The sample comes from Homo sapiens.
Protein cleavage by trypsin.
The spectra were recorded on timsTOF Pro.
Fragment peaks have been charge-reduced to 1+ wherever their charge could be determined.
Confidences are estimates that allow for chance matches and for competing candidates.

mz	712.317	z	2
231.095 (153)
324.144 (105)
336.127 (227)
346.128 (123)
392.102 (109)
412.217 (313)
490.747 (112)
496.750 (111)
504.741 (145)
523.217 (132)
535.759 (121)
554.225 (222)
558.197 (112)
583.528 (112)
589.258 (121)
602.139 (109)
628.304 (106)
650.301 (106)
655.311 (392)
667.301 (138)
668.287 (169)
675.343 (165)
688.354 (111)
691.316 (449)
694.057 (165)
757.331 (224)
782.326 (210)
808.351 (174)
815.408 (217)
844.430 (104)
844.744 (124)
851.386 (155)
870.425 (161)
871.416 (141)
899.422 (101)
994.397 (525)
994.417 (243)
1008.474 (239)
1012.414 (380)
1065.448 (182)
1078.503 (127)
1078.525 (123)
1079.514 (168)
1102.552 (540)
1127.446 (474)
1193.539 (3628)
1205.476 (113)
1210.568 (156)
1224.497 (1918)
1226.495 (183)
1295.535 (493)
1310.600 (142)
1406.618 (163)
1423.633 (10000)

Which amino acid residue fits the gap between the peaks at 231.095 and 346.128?
Peak-to-peak difference 115.033; matches aspartate (D), residue mass 115.027.

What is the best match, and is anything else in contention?
KAPDAGGC[Carbamidomethyl]LHADPD
Probability: 99%
Next best: n/a

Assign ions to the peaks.
m/z 231.095: y2+
m/z 346.128: y3+
m/z 412.217: b4+
m/z 554.225: y5+
m/z 558.197: internal PDAGGC[Carbamidomethyl]
m/z 667.301: y6+
m/z 757.331: b8+
m/z 870.425: b9+
m/z 994.397: y10-H2O+
m/z 1012.414: y10+
m/z 1078.503: b11+
m/z 1079.514: b11+ 13C
m/z 1127.446: y11+
m/z 1193.539: b12+
m/z 1224.497: y12+
m/z 1295.535: y13+
m/z 1423.633: precursor+

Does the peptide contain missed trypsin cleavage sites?
1, C-terminal to K1.

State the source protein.
Fibrinogen beta chain (FGB, P02675), residues 88 to 101.

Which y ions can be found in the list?
y2, y3, y5, y6, y10, y11, y12 and y13.